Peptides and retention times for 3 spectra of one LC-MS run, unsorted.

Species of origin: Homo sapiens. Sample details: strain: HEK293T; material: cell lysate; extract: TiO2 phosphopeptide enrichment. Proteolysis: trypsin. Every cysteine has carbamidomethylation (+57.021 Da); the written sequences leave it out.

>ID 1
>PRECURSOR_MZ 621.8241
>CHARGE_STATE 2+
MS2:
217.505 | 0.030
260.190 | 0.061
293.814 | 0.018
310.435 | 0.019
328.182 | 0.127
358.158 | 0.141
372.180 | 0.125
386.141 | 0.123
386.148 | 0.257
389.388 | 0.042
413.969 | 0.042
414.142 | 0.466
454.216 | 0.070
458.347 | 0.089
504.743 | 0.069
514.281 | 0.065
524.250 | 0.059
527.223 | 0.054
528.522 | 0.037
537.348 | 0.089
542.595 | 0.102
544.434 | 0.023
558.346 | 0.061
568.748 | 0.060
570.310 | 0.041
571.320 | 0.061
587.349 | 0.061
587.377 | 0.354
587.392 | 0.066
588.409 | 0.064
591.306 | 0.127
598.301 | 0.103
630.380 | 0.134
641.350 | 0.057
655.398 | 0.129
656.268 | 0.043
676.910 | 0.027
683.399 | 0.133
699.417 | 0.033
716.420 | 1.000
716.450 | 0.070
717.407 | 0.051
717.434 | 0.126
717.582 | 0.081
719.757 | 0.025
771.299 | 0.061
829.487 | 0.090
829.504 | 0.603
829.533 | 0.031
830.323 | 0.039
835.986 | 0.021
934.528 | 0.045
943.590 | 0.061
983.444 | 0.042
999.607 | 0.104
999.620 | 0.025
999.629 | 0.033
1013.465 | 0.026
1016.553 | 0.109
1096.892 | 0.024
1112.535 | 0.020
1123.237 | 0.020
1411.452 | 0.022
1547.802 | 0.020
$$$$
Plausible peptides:
1) Y[+79.9663]GIIEEVVIK - almost certain
Assignments:
- y5, 587.377
- y6, 716.420
- y7, 829.504
- y9, 999.607
- b3, 414.142
- b4, 527.223
- b5, 656.268
- b8, 983.444
- a3, 386.148
- internal EEV, 358.158
RT: 43.3 min

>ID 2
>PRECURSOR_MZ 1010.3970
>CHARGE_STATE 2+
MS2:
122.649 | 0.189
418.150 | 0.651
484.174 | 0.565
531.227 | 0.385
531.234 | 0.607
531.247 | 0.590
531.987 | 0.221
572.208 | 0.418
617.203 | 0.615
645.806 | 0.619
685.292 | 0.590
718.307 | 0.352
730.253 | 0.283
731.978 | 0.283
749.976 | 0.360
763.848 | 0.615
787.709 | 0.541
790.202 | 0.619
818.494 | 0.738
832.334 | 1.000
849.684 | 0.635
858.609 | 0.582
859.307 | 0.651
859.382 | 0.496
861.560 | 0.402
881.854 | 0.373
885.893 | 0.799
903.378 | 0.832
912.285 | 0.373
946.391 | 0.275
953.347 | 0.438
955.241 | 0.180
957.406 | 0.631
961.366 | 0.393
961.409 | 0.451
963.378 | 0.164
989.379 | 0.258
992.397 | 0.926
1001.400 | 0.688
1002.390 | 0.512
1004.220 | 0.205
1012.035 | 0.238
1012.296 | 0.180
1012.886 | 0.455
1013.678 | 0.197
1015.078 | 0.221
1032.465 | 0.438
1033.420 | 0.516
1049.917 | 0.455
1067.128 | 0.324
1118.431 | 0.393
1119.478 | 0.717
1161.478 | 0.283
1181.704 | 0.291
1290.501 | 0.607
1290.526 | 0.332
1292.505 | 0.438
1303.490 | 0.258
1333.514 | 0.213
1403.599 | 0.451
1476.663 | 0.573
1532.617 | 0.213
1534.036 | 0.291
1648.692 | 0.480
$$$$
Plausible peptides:
1) GAEDDELEEEADWIY[+79.9663]R - almost certain
Assignments:
- y2, 418.150
- y3, 531.234
- y5, 832.334
- y6, 903.378
- y8, 1161.478
- y9, 1290.501
- y10, 1403.599
- y11, 1532.617
- y13^2, 881.854
- b6, 617.203
- b12, 1303.490
- precursor-H3PO4^2, 961.409
- precursor-H2O^2, 1001.400
RT: 40.7 min

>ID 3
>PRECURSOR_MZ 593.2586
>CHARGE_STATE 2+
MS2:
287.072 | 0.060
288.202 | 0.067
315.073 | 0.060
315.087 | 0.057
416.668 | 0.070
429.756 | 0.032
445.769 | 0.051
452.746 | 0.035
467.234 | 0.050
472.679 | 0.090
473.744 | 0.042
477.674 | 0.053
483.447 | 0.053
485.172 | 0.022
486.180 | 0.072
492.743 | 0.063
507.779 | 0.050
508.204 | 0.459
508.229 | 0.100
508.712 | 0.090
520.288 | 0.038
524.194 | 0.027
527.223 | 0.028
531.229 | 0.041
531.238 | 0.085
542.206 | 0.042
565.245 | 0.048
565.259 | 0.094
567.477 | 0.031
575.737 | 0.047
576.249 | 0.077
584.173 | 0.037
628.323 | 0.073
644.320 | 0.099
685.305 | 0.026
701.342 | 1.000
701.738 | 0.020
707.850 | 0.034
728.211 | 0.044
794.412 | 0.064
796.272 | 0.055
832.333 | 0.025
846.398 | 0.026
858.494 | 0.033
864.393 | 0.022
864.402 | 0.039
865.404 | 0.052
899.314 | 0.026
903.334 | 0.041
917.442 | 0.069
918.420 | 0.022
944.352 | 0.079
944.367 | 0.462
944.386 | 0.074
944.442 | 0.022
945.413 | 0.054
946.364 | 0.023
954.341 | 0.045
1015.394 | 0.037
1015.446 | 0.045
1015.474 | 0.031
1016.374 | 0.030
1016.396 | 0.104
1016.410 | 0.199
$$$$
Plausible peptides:
1) GLAY[+79.9663]GLY[+79.9663]LR - almost certain
Assignments:
- y2, 288.202
- y3, 531.229
- y4, 644.320
- y5, 701.342
- y6, 944.367
- y6^2, 472.679
- y7, 1015.394
- y7^2, 508.204
- b4, 485.172
- b5, 542.206
- b5-H2O, 524.194
- internal AY[+79.9663], 315.073
- internal GLY[+79.9663]L, 527.223
RT: 38.7 min